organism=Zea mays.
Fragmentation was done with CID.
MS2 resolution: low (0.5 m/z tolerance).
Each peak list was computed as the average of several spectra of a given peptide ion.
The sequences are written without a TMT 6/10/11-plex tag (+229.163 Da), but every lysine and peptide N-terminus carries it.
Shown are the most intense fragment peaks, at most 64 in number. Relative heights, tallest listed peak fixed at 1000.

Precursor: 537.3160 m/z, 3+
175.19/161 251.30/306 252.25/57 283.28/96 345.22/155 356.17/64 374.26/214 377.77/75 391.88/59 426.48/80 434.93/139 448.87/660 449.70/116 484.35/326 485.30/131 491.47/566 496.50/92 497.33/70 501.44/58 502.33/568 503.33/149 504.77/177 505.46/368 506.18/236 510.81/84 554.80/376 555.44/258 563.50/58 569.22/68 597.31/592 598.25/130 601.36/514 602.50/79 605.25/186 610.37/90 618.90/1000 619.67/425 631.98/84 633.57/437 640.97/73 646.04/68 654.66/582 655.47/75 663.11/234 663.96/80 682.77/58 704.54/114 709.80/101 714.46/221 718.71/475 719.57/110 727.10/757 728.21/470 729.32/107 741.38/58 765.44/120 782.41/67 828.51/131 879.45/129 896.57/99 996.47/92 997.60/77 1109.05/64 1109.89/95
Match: DRLPANLVQAQR 0.99
Mods: only the fixed ones
Matched intensity: 53%
Backbone bonds with an ion: 10 of 11
Residues whose order the peaks leave open: P4-A5
Assigned peaks:
618.90	b9++
448.87	b6++
654.66	b10++
502.33	y4
601.36	y5
718.71	b11++
633.57	y11++
554.80	b8++
505.46	b7++
484.35	b2-NH3 or y4-H2O
251.30	b2++
714.46	y6
374.26	y3
175.19	y1
345.22	b1
503.33	y4 M+1
828.51	y7
765.44	b5-NH3
896.57	b6
496.50	b7-H2O++
996.47	y9
602.50	y5 M+1
782.41	b5
391.88	b5++
501.44	b2